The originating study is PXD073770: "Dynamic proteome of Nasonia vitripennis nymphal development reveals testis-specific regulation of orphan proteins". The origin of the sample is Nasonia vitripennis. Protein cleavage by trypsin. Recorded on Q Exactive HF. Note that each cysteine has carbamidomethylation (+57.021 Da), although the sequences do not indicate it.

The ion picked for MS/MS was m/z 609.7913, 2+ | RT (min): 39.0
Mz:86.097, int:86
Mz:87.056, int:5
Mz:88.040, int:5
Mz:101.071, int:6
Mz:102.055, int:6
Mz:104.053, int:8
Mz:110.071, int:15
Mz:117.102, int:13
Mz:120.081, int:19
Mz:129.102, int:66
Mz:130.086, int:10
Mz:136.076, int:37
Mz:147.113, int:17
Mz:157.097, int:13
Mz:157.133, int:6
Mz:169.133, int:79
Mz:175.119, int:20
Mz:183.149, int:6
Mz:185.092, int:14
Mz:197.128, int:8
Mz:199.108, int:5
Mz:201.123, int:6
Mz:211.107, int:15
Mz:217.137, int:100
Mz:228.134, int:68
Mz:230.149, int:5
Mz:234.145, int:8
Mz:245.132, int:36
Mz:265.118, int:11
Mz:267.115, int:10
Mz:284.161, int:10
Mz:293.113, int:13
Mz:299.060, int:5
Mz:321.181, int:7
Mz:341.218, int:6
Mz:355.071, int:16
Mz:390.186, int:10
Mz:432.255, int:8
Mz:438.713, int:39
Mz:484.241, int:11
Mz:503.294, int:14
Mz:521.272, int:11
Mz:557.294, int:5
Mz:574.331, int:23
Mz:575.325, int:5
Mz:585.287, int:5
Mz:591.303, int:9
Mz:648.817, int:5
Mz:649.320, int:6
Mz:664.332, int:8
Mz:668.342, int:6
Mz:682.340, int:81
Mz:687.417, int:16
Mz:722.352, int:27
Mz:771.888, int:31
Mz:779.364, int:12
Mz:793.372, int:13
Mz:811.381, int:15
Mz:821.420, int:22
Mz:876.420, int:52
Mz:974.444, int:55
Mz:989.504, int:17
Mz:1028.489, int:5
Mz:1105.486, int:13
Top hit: IMYEPTYSSK, very high
Mods: none; Chemical formula: C55H83N11O18S; Mass error: +3.5 ppm; Share of listed intensity explained: 48%; Measured neutral mass: 1217.568 Da; Order not fixed by the main ion series: Y7-S8
Assigned peaks:
| m/z | ion |
|---|---|
| 147.113 | y1 +K |
| 234.145 | y2 +S |
| 484.241 | y4 +YS |
| 585.287 | y5 +T |
| 682.340 | y6 +P |
| 811.381 | y7 +E |
| 974.444 | y8 +Y |
| 1105.486 | y9 +M |
| 245.132 | b2 +IM |
| 129.102 | y1-H2O |
| 130.086 | y1-NH3 |
| 664.332 | y6-H2O |
| 793.372 | y7-H2O |
| 390.186 | b3-H2O |
| 217.137 | a2 |
| 199.108 | int(PT) |
| 265.118 | int(TY) |
| 293.113 | int(YE) |
| 86.097 | imm. L/I |
| 102.055 | imm. E |
| 104.053 | imm. M |
| 136.076 | imm. Y |
Looks chimeric with: QVLPGMMERR, 2+, precursor 608.82. Ions: y1 175.119, b2 228.134, b3 341.218, y4 591.303, y6 779.364, y7 876.420, y8 989.504